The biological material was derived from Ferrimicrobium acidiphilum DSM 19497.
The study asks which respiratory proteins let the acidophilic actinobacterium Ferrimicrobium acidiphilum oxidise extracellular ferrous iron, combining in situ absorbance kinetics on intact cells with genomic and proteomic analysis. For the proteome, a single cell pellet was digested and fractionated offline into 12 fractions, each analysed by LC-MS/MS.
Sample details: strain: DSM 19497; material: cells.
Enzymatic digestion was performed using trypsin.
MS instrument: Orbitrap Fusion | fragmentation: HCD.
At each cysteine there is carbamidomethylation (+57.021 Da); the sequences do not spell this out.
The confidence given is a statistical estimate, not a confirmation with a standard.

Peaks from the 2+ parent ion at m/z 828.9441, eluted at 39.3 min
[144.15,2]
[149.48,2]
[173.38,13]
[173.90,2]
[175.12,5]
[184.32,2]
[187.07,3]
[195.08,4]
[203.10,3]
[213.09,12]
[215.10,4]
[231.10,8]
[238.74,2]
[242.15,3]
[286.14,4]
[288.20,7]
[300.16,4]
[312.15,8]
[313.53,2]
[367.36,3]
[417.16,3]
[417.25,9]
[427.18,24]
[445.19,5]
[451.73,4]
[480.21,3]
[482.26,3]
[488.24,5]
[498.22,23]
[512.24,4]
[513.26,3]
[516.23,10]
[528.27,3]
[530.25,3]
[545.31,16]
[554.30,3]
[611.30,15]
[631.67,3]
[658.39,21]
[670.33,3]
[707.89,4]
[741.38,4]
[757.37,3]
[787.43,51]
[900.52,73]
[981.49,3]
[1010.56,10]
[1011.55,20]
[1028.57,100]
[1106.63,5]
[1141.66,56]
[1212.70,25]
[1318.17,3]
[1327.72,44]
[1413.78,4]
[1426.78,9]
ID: Q[Deamidated]TVDALQLEIQELR, firm
Modified residues: deamidation on Q1; Chemical formula: C71H121N19O26; Precursor mass error: +0.4 ppm; Cleavages seen: 12 of 13; Protein match: AAA ATPase forming ring-shaped complexes (mpa, A0A0D8FXC0); Residues: 18-31; Protein's organism: Ferrimicrobium acidiphilum; Precursor neutral mass: 1655.874 Da; Residues whose order the peaks leave open: Q1-T2
Annotated peaks:
[144.15,2] "?"
[149.48,2] "?"
[173.38,13] "?"
[173.90,2] "?"
[175.12,5] "y1"
[184.32,2] "?"
[187.07,3] "int. DA"
[195.08,4] "?"
[203.10,3] "a2"
[213.09,12] "b2-H2O"
[215.10,4] "int. VD"
[231.10,8] "b2"
[238.74,2] "?"
[242.15,3] "int. LQ"
[286.14,4] "int. VDA"
[288.20,7] "y2"
[300.16,4] "int. DAL"
[312.15,8] "b3-H2O"
[313.53,2] "?"
[367.36,3] "?"
[417.16,3] "?"
[417.25,9] "y3"
[427.18,24] "b4-H2O"
[445.19,5] "b4"
[451.73,4] "?"
[480.21,3] "?"
[482.26,3] "?"
[488.24,5] "a5"
[498.22,23] "b5-H2O"
[512.24,4] "?"
[513.26,3] "?"
[516.23,10] "b5"
[528.27,3] "?"
[530.25,3] "?"
[545.31,16] "y4"
[554.30,3] "?"
[611.30,15] "b6-H2O"
[631.67,3] "?"
[658.39,21] "y5"
[670.33,3] "?"
[707.89,4] "?"
[741.38,4] "?"
[757.37,3] "b7"
[787.43,51] "y6"
[900.52,73] "y7"
[981.49,3] "b9-H2O"
[1010.56,10] "y8-H2O"
[1011.55,20] "y8-NH3"
[1028.57,100] "y8"
[1106.63,5] "?"
[1141.66,56] "y9"
[1212.70,25] "y10"
[1318.17,3] "?"
[1327.72,44] "y11"
[1413.78,4] "?"
[1426.78,9] "y12"